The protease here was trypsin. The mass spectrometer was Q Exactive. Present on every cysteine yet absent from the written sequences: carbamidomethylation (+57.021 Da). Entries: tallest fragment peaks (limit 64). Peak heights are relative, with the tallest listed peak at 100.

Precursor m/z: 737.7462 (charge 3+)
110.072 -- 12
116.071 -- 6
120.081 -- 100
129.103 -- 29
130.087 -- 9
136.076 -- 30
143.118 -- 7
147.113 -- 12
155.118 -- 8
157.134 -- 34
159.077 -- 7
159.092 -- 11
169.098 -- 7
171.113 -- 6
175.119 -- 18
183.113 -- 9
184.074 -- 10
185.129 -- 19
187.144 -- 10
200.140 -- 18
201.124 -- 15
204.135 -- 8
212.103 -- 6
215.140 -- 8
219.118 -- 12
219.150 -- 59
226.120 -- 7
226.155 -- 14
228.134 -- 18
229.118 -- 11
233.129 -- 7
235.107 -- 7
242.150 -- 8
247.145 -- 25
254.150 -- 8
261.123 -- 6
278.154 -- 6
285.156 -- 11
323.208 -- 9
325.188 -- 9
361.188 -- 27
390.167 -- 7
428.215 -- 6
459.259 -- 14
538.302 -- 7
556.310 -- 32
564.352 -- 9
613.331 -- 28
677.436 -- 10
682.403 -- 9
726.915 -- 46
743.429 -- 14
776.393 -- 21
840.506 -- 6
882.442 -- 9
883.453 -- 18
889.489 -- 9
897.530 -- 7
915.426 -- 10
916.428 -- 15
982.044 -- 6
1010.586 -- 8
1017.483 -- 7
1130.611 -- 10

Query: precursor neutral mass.
2210.217 Da = 3 × (m/z − 1.00728).

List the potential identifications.
#1 FVNLGIDPPKGALLYGPPGTGK | very strong

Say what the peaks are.
  120.081 imm. F
  219.150 a2
  726.915 y15++
  157.134 internal AL-CO
  556.310 y6
  136.076 imm. Y
  129.103 y1-H2O
  613.331 y7
  361.188 b3
  247.145 b2
  776.393 y8
  185.129 internal AL
  200.140 internal NL-CO
  228.134 internal NL
  201.124 internal ID-CO
  459.259 y5
  226.155 internal PK
  147.113 y1
  229.118 internal ID
  285.156 internal NLG
  1130.611 y12
  564.352 internal PPKGAL
  323.208 internal PPK
  130.087 y1-NH3
  889.489 y9
  242.150 internal GAL
  204.135 y2
  159.077 internal GT
  538.302 y6-H2O
  143.118 internal LG-CO
  171.113 internal LG

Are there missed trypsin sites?
The chain stayed uncut after K10, which makes 1.

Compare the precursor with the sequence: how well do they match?
By calculation the m/z is 737.7439, which means an error of +3.1 ppm.